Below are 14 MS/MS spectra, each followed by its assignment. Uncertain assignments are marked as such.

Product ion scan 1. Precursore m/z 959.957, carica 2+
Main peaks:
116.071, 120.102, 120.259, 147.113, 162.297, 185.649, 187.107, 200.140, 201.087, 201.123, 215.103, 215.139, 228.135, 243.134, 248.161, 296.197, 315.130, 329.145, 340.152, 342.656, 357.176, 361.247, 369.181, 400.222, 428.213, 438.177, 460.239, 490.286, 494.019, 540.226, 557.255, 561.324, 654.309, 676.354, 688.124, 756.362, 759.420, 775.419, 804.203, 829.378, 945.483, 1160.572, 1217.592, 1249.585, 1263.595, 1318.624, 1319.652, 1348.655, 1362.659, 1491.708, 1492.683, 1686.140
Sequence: no confident match

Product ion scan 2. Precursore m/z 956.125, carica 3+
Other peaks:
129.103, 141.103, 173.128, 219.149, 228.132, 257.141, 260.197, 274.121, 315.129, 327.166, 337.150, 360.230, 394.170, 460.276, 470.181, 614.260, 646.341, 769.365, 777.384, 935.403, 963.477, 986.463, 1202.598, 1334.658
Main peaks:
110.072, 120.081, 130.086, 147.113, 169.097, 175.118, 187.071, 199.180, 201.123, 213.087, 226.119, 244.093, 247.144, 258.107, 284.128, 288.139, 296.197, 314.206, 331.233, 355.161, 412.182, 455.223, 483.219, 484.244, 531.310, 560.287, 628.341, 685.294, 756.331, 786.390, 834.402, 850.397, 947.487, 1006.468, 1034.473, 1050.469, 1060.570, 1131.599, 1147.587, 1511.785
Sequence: RGEFMNEAVPAGEGAM(ox)AAILGMDAEALK picked at isotope +1 (0.85)
Share of listed intensity explained: 46%
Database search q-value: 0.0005
Peaks accounted for: [(147.113, "y1"), (260.197, "y2"), (331.233, "y3"), (460.276, "y4"), (531.310, "y5"), (646.341, "y6"), (777.384, "y7"), (834.402, "y8"), (947.487, "y9"), (1060.570, "y10"), (1131.599, "y11"), (935.403, "b8"), (1034.473, "b9"), (129.103, "y1-H2O"), (130.086, "y1-NH3"), (314.206, "y3-NH3"), (226.119, "PAG internal"), (244.093, "GEG internal"), (258.107, "AGE internal"), (315.129, "NEA internal"), (355.161, "PAGE internal"), (412.182, "PAGEG internal"), (483.219, "PAGEGA internal"), (120.081, "immonium F")]

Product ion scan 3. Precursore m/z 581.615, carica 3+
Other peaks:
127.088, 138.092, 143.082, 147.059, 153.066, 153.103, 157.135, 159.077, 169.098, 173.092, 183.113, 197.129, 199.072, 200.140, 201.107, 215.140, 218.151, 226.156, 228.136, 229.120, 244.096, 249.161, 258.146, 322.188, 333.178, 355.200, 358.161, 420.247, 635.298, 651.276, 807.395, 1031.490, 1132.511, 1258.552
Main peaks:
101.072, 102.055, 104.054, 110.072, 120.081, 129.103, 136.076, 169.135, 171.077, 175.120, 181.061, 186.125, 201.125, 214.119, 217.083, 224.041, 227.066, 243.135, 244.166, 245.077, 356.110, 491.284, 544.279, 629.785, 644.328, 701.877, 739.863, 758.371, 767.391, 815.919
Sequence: VNLFHEDLDC[+71.0371]LEPK (0.45)
Peaks accounted for: [(244.166, "y2"), (1132.511, "y9"), (635.298, "y10 2+"), (214.119, "b2"), (129.103, "y1-H2O"), (226.156, "y2-H2O"), (355.200, "y3-H2O"), (186.125, "a2"), (358.161, "EDL internal"), (102.055, "immonium E"), (110.072, "immonium H"), (120.081, "immonium F")]

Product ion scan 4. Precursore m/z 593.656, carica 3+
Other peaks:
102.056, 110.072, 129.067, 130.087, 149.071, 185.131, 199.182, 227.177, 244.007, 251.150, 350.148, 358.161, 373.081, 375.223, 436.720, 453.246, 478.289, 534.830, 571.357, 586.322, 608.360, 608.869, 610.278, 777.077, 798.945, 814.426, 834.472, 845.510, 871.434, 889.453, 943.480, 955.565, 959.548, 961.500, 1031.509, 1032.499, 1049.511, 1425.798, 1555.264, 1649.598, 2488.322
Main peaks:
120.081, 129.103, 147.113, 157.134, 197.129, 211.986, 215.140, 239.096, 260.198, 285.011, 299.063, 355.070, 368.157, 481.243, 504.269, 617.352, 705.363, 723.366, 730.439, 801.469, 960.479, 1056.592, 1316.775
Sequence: E(me)ISEHIPSAALIEDIK (0.45); or EISE(me)HIPSAALIEDIK (0.45)
Peaks accounted for (top candidate): [(147.113, "y1"), (260.198, "y2"), (375.223, "y3"), (504.269, "y4"), (617.352, "y5"), (730.439, "y6"), (801.469, "y7"), (959.548, "y9"), (1056.592, "y10"), (610.278, "b5"), (723.366, "b6"), (1049.511, "b10"), (129.103, "y1-H2O"), (130.087, "y1-NH3"), (705.363, "b6-H2O"), (889.453, "b8-H2O"), (960.479, "b9-H2O"), (1031.509, "b10-H2O"), (358.161, "IED internal"), (102.056, "immonium E"), (110.072, "immonium H")]

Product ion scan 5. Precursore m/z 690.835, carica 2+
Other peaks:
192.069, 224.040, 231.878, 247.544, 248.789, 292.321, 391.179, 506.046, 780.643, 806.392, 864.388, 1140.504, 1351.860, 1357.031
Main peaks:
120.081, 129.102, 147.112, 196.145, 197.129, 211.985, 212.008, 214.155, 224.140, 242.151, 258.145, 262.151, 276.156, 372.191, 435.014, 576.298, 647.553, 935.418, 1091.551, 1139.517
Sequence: QLFGESE(me)GKDEK (0.85)
Share of listed intensity explained: 45%
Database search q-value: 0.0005
Peaks accounted for: [(147.112, "y1"), (276.156, "y2"), (391.179, "y3"), (576.298, "y5"), (806.392, "y7"), (935.418, "y8"), (1139.517, "y10"), (242.151, "b2"), (129.102, "y1-H2O"), (258.145, "y2-H2O"), (224.140, "b2-H2O"), (372.191, "b3-NH3"), (214.155, "a2"), (120.081, "immonium F")]

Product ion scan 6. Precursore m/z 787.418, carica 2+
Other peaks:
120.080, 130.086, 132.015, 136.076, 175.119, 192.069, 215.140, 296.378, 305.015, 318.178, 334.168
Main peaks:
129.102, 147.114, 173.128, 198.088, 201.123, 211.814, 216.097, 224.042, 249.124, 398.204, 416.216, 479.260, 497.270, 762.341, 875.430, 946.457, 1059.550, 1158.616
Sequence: SLNTVLALPMSEE(me)R (0.75); or SLNTVLALPMSE(me)ER (0.10)
Peaks accounted for (top candidate): [(175.119, "y1"), (318.178, "y2"), (762.341, "y6"), (875.430, "y7"), (946.457, "y8"), (1059.550, "y9"), (1158.616, "y10"), (201.123, "b2"), (416.216, "b4"), (398.204, "b4-H2O"), (497.270, "b5-H2O"), (173.128, "a2"), (198.088, "NT-H2O internal"), (216.097, "NT internal")]

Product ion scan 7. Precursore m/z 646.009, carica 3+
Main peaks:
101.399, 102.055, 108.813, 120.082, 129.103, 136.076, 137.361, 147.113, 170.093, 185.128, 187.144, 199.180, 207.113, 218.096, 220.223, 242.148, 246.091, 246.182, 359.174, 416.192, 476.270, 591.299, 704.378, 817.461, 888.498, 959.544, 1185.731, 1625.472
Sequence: NMLGVAYEVAAILDTEVK (0.99)
Share of listed intensity explained: 73%
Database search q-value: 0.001
Peaks accounted for: [(147.113, "y1"), (246.182, "y2"), (476.270, "y4"), (591.299, "y5"), (704.378, "y6"), (817.461, "y7"), (888.498, "y8"), (959.544, "y9"), (246.091, "b2"), (359.174, "b3"), (416.192, "b4"), (129.103, "y1-H2O"), (218.096, "a2"), (185.128, "AI internal"), (242.148, "VAA internal"), (102.055, "immonium E"), (136.076, "immonium Y")]

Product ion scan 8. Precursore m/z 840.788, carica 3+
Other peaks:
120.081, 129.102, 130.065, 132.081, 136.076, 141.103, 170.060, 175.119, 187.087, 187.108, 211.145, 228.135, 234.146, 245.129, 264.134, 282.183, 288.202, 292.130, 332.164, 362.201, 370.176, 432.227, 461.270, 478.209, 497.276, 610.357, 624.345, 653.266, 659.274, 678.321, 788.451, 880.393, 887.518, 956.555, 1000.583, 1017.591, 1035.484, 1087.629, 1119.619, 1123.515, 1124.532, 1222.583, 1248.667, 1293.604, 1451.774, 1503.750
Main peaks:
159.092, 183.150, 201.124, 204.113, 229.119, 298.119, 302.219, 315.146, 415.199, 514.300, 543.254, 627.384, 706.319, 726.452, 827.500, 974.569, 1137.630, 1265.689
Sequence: unknown

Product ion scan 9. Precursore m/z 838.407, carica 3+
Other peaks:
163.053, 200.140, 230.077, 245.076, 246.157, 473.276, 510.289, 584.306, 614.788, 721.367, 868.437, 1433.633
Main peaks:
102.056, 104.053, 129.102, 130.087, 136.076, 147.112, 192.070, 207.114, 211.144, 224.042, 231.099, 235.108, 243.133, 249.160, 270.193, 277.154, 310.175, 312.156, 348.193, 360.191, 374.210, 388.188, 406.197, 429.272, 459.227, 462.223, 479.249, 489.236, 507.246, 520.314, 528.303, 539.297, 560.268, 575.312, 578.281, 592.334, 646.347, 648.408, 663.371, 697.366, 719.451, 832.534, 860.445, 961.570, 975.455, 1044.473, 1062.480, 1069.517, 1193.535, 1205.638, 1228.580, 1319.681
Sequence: RLGPDTGYDSMNDEEIAKPLYK picked at isotope +1 (0.99)
Share of listed intensity explained: 43%
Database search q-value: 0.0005
Peaks accounted for: [(147.112, "y1"), (310.175, "y2"), (520.314, "y4"), (648.408, "y5"), (719.451, "y6"), (832.534, "y7"), (961.570, "y8"), (1205.638, "y10"), (1319.681, "y11"), (270.193, "b2"), (539.297, "b5"), (697.366, "b7"), (975.455, "b9"), (1062.480, "b10"), (1193.535, "b11"), (129.102, "y1-H2O"), (130.087, "y1-NH3"), (312.156, "b6-NH3 2+"), (1044.473, "b10-H2O"), (374.210, "PLY internal"), (102.056, "immonium E"), (104.053, "immonium M"), (136.076, "immonium Y")]

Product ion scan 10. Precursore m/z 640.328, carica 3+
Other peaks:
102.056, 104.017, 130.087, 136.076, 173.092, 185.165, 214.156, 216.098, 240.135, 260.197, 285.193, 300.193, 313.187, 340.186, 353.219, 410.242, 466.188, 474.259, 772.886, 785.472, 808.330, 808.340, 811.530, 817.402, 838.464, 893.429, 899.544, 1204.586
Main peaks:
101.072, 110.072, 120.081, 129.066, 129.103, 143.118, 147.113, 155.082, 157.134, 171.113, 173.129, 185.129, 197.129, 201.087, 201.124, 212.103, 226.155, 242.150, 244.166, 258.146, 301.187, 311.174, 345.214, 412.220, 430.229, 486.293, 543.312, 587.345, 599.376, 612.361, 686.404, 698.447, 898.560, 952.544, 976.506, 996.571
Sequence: AGLAEESQIPNVVLETPK and an aluminium ion in place of three protons (+23.958 Da), position not fixed by the fragments (0.90)
Peaks accounted for: [(147.113, "y1"), (244.166, "y2"), (345.214, "y3"), (474.259, "y4"), (587.345, "y5"), (686.404, "y6"), (785.472, "y7"), (996.571, "y9"), (129.066, "b2"), (242.150, "b3"), (313.187, "b4"), (466.188, "b5"), (129.103, "y1-H2O"), (130.087, "y1-NH3"), (226.155, "y2-H2O"), (101.072, "a2"), (214.156, "a3"), (285.193, "a4"), (311.174, "PNV internal"), (410.242, "PNVV internal"), (102.056, "immonium E")]

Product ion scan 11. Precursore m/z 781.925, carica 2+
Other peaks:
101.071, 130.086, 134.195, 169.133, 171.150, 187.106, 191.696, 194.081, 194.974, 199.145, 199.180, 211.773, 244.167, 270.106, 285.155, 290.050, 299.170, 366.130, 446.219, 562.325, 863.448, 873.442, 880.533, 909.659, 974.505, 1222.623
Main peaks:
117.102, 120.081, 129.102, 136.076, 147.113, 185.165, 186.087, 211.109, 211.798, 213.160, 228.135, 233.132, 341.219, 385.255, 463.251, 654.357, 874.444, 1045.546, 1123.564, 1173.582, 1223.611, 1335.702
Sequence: not identified

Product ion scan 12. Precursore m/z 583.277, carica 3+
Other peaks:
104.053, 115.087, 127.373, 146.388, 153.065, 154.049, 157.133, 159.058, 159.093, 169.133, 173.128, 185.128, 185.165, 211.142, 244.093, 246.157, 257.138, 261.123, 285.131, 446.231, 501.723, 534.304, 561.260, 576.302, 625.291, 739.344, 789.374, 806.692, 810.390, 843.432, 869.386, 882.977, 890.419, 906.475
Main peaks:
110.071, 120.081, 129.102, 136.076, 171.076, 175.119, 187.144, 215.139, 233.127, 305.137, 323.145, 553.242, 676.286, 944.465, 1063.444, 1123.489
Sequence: AAENEMIVTLDDQE(me)R (0.35)
Peaks accounted for: [(175.119, "y1"), (446.231, "y3"), (561.260, "y4"), (676.286, "y5"), (789.374, "y6"), (890.419, "y7"), (115.087, "a2"), (104.053, "immonium M")]

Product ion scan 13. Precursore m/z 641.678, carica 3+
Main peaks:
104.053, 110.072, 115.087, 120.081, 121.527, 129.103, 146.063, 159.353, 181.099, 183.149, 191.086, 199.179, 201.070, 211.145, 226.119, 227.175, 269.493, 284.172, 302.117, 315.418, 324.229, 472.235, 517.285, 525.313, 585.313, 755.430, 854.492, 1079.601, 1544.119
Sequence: MSTPILNSPQVGILGMHK (0.90)
Share of listed intensity explained: 82%
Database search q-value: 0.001
Peaks accounted for: [(284.172, "y2"), (472.235, "y4"), (585.313, "y5"), (755.430, "y7"), (854.492, "y8"), (1079.601, "y10"), (129.103, "y1-H2O"), (201.070, "b2-H2O"), (302.117, "b3-H2O"), (191.086, "a2"), (183.149, "PI-CO internal"), (199.179, "IL-CO internal"), (211.145, "PI internal"), (226.119, "PQ internal"), (227.175, "IL internal"), (324.229, "PIL internal"), (104.053, "immonium M"), (110.072, "immonium H")]

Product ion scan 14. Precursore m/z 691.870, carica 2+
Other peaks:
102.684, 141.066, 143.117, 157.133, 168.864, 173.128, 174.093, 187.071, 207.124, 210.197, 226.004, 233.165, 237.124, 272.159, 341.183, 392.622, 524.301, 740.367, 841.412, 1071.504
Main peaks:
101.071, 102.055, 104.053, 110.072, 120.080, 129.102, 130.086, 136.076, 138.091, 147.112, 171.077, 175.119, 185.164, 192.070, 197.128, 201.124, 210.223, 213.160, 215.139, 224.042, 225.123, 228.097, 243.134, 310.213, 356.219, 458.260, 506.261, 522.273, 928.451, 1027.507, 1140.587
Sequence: EIIVSTPHPTAAF (0.99)
Share of listed intensity explained: 52%
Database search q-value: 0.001
Peaks accounted for: [(237.124, "y2"), (506.261, "y5"), (740.367, "y7"), (841.412, "y8"), (928.451, "y9"), (1027.507, "y10"), (1140.587, "y11"), (243.134, "b2"), (356.219, "b3"), (225.123, "b2-H2O"), (524.301, "b5-H2O"), (102.055, "a1"), (215.139, "a2"), (185.164, "IV-CO internal"), (213.160, "IV internal"), (341.183, "PTAA internal"), (110.072, "immonium H"), (120.080, "immonium F")]

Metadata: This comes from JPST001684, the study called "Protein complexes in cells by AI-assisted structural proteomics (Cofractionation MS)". The sample analysed here came from Bacillus subtilis subsp. subtilis str. 168. The peptides result from digestion with trypsin. Acquisition instrument: Q Exactive.